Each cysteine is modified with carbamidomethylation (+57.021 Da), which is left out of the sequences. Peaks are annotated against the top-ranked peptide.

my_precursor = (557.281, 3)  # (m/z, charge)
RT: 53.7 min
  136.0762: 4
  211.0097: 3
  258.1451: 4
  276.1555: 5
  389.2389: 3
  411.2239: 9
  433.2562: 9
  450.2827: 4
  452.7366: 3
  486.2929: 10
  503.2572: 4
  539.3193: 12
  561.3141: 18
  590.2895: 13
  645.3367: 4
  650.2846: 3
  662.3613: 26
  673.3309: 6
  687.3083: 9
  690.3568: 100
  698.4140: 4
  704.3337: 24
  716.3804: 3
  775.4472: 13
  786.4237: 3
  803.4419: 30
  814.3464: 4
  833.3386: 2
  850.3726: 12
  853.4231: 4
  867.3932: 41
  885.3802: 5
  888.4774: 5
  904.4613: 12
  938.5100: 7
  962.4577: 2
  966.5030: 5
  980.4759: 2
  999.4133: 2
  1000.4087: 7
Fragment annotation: {"Imm-Y": 136.08, "y2-NH3": 258.15, "b3": 433.26, "y4": 503.26, "b4": 561.31, "y5": 590.29, "a5": 662.36, "b5-NH3": 673.33, "y6-NH3": 687.31, "b5": 690.36, "y6": 704.33, "a6": 775.45, "b6": 803.44, "y7-NH3": 850.37, "y7": 867.39, "a7": 938.51, "b7": 966.50, "y8": 980.48}
Proposed sequence: RYLQEIYNSNNQK
Est. probability: 99%
Mods: none | Formula: C72H112N22O24 | Cleavages seen: 7 of 12 | From protein: Fibrinogen gamma chain (FGG, P02679) | Location: 134-146 | Taxon: Homo sapiens | Neutral mass: 1668.821 Da | Order not fixed by the main ion series: R1-L3, N10-K13

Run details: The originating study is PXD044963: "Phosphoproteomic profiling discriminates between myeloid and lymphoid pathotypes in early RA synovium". Source species: Homo sapiens. Experimental condition: material: synovial tissue biopsy; clinical group: rheumatoid arthritis, lymphoid pathotype; treatment: none (treatment-naive); extract: total proteome. The proteins were cleaved with trypsin. Recorded on Q Exactive.